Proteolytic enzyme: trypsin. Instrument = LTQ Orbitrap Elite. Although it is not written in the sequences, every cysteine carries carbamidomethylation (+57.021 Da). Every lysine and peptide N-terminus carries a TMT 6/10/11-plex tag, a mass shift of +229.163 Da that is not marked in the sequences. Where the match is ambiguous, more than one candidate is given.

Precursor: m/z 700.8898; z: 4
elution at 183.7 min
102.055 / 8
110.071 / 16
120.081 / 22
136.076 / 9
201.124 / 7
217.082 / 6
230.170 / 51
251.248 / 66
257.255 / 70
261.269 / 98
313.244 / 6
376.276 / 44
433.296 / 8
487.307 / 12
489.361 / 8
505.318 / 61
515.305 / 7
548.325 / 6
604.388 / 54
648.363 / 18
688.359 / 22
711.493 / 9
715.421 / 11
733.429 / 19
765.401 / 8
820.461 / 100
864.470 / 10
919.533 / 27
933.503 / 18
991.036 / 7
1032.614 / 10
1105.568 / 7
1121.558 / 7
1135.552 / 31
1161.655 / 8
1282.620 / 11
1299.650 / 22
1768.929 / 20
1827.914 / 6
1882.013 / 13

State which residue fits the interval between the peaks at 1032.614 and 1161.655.
gap=129.041; residue=glutamate (E); residue mass=129.043

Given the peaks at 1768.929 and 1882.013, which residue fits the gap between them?
Observed difference: 113.084. Matching residue: leucine or isoleucine (L/I). Residue mass: 113.084.

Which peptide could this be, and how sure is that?
RFDGIDSDFKELVSEVEK
Probability: 99%

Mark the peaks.
102.055: imm(E)
120.081: imm(F)
217.082: SE internal
230.170: tag ion
376.276: y1
487.307: y2-H2O
505.318: y2
604.388: y3
648.363: b3
688.359: b4-NH3
715.421: y4-H2O
733.429: y4
820.461: y5
919.533: y6
933.503: b6
991.036: b13++
1032.614: y7
1135.552: b8
1161.655: y8
1282.620: b9
1768.929: b11
1882.013: b12

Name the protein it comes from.
Dynein heavy chain, axonemal (MGAL_10B063050, A0A8B6DPS1), residues 1519 to 1536 (shared; other genes: 1).

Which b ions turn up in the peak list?
b3, b6, b8, b9, b11, b12 and b13.

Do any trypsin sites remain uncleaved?
2, on the C-terminal side of R1 and K10.

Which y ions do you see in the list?
y1, y2, y3, y4, y5, y6, y7 and y8.